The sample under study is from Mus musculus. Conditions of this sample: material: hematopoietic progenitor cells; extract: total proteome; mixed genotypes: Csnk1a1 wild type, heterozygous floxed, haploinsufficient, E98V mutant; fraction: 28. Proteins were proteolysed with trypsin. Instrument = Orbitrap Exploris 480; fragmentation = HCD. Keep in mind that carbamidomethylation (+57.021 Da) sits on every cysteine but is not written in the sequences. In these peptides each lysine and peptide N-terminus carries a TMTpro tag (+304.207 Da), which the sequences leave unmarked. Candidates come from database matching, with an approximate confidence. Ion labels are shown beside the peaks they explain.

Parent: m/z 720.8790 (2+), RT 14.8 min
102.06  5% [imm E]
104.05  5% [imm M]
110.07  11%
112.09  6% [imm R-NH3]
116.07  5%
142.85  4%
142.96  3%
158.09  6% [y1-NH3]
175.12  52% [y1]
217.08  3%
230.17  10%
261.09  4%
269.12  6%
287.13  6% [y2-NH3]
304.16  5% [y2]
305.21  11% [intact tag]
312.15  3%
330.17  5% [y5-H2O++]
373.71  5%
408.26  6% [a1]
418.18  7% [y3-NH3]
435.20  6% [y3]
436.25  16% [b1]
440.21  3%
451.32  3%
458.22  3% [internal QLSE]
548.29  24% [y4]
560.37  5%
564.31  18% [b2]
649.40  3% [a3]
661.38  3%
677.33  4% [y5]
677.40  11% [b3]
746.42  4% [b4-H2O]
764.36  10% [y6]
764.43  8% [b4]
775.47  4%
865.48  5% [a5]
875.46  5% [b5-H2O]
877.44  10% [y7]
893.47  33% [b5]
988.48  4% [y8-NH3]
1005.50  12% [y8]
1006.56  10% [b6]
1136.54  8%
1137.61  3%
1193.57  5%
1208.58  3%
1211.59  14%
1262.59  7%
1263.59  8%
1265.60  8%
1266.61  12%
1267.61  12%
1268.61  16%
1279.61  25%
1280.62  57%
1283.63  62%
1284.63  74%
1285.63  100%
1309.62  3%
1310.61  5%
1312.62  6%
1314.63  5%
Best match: MQLSEIMER
Est. probability: 0.99
Other contenders: -
PTMs: only the fixed ones; Monoisotopic mass: 1439.7437 Da; Precursor mass error: -0.2 ppm; Matched intensity: 37%; Bonds covered: 8 of 8; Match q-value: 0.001; Protein match: Nucleolar protein 14 (Nop14, Q8R3N1); Protein positions: 820-828; Organism: Mus musculus; Precursor neutral mass: 1439.743 Da